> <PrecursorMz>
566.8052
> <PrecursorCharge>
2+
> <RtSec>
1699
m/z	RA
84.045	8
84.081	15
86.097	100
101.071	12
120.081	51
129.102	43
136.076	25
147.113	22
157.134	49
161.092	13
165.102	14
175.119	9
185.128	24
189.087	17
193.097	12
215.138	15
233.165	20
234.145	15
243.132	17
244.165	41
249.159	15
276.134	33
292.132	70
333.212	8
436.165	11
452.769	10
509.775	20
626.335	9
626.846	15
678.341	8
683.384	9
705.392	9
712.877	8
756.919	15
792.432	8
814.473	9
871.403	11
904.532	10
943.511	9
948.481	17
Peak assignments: 86.097 is immonium L/I, 157.134 is a2, 129.102 is y1-18, 185.128 is b2, 147.113 is y1, 948.481 is y8, 234.145 is y2, 84.081 is immonium K-17, 101.071 is immonium Q, 705.392 is y6, 84.045 is immonium Q-17, 333.212 is y3
Peptide candidates:
1. ALDQC[Carbamidomethyl]VLVSK (0.99)
Mods: carbamidomethylation on C5; Formula: C48H85N13O16S; Precursor error: +0.0 ppm; Share of listed intensity explained: 39%; From protein: Gamma-soluble NSF attachment protein (PSYICH_LOCUS3265, A0A9P0CMR2); Organism: Psylliodes chrysocephalus; Measured neutral mass: 1131.596 Da; Stretches of unproven order: A1-L2, D3-Q4, C5-L7

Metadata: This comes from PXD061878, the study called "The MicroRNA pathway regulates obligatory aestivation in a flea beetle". The analysed material came from Psylliodes chrysocephalus. Experimental condition: material: whole body, adult females (pool of 4). Digestion was done with trypsin. Run on Q Exactive, fragmented with HCD.